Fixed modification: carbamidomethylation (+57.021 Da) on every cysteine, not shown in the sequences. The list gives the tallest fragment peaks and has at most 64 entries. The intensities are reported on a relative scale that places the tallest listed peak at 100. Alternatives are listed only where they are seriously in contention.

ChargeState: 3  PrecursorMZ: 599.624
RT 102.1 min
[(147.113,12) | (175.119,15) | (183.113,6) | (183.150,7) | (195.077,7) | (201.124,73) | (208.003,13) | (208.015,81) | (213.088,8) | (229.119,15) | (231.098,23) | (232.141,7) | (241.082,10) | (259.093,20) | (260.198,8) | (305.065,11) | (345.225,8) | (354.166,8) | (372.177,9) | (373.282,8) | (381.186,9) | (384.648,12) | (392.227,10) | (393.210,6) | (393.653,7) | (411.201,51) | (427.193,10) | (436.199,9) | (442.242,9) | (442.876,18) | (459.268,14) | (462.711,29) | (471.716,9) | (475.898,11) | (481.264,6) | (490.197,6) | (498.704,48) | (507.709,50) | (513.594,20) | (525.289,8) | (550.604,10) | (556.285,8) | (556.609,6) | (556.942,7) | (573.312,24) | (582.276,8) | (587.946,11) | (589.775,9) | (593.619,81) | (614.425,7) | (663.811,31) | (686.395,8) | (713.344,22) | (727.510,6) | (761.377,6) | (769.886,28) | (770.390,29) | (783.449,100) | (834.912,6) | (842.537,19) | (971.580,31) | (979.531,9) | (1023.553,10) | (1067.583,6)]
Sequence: EELVYNLDPLNNLGR plus a calcium ion in place of two protons (+37.947 Da), site not determined
P(correct): 90%
Precursor neutral mass: 1795.850 Da
Explained peaks:
mz,ion
175.12,y1
232.14,y2
345.23,y3
459.27,y4
573.31,y5
686.40,y6
783.45,y7
392.23,y7^2+
582.28,y10^2+
663.81,y11^2+
713.34,y12^2+
475.90,y12^3+
769.89,y13^2+
513.59,y13^3+
556.61,y14^3+
259.09,b2
372.18,b3
442.24,y4-17
556.29,y5-17
761.38,y13-17^2+
241.08,b2-18
354.17,b3-18
231.10,a2
593.62,parent-18^3+
556.94,y14^3+ iso1
770.39,y13^2+ iso1

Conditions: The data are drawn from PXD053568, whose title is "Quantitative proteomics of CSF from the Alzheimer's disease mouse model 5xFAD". Taxon: Mus musculus. Recorded for this sample: material: cerebrospinal fluid. Proteins were subjected to digestion with trypsin. Fragmentation: HCD; instrument: Q Exactive HF.